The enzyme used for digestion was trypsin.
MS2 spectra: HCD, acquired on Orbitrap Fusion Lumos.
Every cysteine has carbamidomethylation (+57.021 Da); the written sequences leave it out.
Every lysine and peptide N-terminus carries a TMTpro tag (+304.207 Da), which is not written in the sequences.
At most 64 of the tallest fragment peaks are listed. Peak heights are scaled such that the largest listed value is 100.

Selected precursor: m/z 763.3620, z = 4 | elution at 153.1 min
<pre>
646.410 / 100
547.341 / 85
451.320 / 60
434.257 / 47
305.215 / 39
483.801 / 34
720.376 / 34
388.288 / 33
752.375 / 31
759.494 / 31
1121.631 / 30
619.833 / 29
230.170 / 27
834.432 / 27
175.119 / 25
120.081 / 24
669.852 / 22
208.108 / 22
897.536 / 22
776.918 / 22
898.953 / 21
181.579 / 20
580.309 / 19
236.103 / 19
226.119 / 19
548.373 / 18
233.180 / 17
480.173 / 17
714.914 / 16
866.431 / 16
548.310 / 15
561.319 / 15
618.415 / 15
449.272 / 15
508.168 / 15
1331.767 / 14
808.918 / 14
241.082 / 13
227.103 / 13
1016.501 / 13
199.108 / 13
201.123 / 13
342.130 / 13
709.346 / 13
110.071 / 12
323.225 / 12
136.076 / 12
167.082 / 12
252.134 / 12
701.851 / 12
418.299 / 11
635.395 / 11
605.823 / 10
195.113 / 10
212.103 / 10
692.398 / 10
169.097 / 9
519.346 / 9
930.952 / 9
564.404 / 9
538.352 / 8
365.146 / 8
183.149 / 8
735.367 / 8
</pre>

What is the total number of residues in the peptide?
Peptide length = 19 residues.

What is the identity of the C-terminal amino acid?
R = arginine.

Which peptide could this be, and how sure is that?
ELVLS[Phospho]S[Phospho]PEDLTQDFEEM[Oxidation]KR
Confidence in the match: confident

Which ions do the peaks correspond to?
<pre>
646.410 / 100 [b3]
547.341 / 85 [b2]
451.320 / 60 [?]
434.257 / 47 [b1]
305.215 / 39 [intact tag]
483.801 / 34 [?]
720.376 / 34 [y9-CH4SO^2]
388.288 / 33 [?]
752.375 / 31 [y9^2]
759.494 / 31 [b4]
1121.631 / 30 [?]
619.833 / 29 [?]
230.170 / 27 [?]
834.432 / 27 [y11-CH4SO^2]
175.119 / 25 [y1]
120.081 / 24 [F immonium]
669.852 / 22 [y8-CH4SO^2]
208.108 / 22 [?]
897.536 / 22 [?]
776.918 / 22 [y10-CH4SO^2]
898.953 / 21 [y12-CH4SO^2]
181.579 / 20 [?]
580.309 / 19 [y6^2]
236.103 / 19 [?]
226.119 / 19 [?]
548.373 / 18 [?]
233.180 / 17 [?]
480.173 / 17 [?]
714.914 / 16 [?]
866.431 / 16 [y11^2]
548.310 / 15 [y6-CH4SO^2]
561.319 / 15 [?]
618.415 / 15 [a3]
449.272 / 15 [?]
508.168 / 15 [?]
1331.767 / 14 [?]
808.918 / 14 [y10^2]
241.082 / 13 [?]
227.103 / 13 [?]
1016.501 / 13 [?]
199.108 / 13 [?]
201.123 / 13 [?]
342.130 / 13 [int. PED]
709.346 / 13 [?]
110.071 / 12 [?]
323.225 / 12 [?]
136.076 / 12 [?]
167.082 / 12 [?]
252.134 / 12 [?]
701.851 / 12 [y8^2]
418.299 / 11 [?]
635.395 / 11 [?]
605.823 / 10 [?]
195.113 / 10 [?]
212.103 / 10 [?]
692.398 / 10 [?]
169.097 / 9 [?]
519.346 / 9 [a2]
930.952 / 9 [y12^2]
564.404 / 9 [?]
538.352 / 8 [?]
365.146 / 8 [?]
183.149 / 8 [?]
735.367 / 8 [?]
</pre>

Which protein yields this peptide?
Microtubule-associated protein 1A (MAP1A, P78559), residues 522 to 540.

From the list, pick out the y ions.
y1, y6, y8, y9, y10, y11 and y12.

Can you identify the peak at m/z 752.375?
The peak at m/z 752.375 is assigned to y9^2, which represents the last 9 residues (TQDFEEMKR), charge 2+.